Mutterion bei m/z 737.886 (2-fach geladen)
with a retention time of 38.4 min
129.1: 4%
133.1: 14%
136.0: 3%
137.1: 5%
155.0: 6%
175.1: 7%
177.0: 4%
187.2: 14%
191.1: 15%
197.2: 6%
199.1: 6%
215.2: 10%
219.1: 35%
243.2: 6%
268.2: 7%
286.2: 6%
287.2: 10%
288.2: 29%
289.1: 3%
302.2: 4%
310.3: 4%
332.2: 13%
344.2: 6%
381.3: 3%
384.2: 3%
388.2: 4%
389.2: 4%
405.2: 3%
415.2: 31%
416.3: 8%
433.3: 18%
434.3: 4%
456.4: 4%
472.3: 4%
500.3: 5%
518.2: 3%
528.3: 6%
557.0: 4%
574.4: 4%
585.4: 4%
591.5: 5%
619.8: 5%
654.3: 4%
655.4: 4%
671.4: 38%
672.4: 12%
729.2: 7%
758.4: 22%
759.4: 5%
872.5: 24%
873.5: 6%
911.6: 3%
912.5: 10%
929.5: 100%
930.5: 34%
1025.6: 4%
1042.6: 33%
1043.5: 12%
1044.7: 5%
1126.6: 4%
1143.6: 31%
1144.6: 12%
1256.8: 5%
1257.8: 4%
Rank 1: FALTIGNSPGNDLR [secure]
Chemical formula: C64H103N19O21 | Monoisotopic mass: 1473.7576 Da | Intensity explained: 75% | Taxon: Ruminiclostridium cellulolyticum | Order not shown by the fragments: F1-A2, G10-D12
Interpreted peaks: 929.5 [y9]; 671.4 [y6]; 219.1 [b2]; 930.5 [y9 13C]; 1042.6 [y10]; 415.2 [b4-H2O]; 1143.6 [y11]; 288.2 [y2]; 872.5 [y8]; 758.4 [y7]; 433.3 [b4]; 191.1 [a2]; 332.2 [b3]; 1043.5 [y10 13C]; 1144.6 [y11 13C]; 672.4 [y6 13C]; 912.5 [y9-NH3]; 416.3 [b4-H2O 13C]; 175.1 [y1]; 528.3 [b5-H2O]; 1256.8 [y12]; 759.4 [y7 13C]; 500.3 [y4-NH3]; 654.3 [y6-NH3]; 434.3 [b4 13C]; 574.4 [y5]; 1126.6 [y11-NH3]; 1257.8 [y12 13C]; 585.4 [b6-H2O]; 1025.6 [y10-NH3]; 405.2 [a4]; 911.6 [y9-H2O]

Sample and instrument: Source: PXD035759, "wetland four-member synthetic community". Sample conditions: organism: Ruminiclostridium cellulolyticum + Desulfovibrio vulgaris + Methanospirillum hungatei + Methanosaeta concilii; strain: H10 + Hildenborough + JF-1 + GP6; material: cells (quad-culture cell pellet); medium: modified VM medium with 10 g/L cellulose. The digest was prepared with trypsin. MS2 spectra: HCD, acquired on LTQ Orbitrap Elite. The fragment scans are low resolution (about ±0.5 m/z).